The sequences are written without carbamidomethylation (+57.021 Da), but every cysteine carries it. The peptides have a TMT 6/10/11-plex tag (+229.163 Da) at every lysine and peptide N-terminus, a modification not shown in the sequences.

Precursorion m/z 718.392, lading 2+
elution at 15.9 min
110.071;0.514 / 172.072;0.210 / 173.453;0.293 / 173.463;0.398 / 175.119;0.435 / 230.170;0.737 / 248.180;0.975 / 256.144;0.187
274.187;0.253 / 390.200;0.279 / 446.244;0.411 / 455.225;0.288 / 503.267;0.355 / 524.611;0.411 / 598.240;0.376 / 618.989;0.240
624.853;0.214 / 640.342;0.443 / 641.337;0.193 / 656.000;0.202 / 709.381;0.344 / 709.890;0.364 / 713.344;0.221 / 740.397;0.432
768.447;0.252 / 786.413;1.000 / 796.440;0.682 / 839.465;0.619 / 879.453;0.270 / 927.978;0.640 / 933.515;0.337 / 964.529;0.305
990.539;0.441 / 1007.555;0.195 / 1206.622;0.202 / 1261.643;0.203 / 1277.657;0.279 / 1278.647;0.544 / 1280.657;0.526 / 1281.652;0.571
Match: SEGPPVPAPAER
Confidence: fairly high
Also possible: none close
Elemental formula: C60[13C]4H103N16[15N]O20 | Monoisotopic mass: 1434.7670 Da | Share of listed intensity explained: 32% | Bonds covered: 5 of 11 | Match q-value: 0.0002 | Source protein: Transmembrane protein 275 (TMEM275, A0A0U1RQS6) | Precursor neutral mass: 1434.769 Da
Labelled peaks:
m/z 175.12: y1
m/z 230.17: tag ion
m/z 446.24: b2
m/z 455.23: y4-NH3
m/z 503.27: b3
m/z 640.34: y6
m/z 709.38: parent-H2O^2
m/z 768.45: a6
m/z 796.44: b6
m/z 933.52: y9
m/z 964.53: b8
m/z 990.54: y10

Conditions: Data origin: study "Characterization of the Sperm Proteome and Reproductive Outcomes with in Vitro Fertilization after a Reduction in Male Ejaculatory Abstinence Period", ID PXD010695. The biological source of the sample is Homo sapiens. The sample: material: sperm from semen; clinical group: normal. Digestion enzyme: trypsin. Instrument: Orbitrap Fusion (fragmentation by HCD).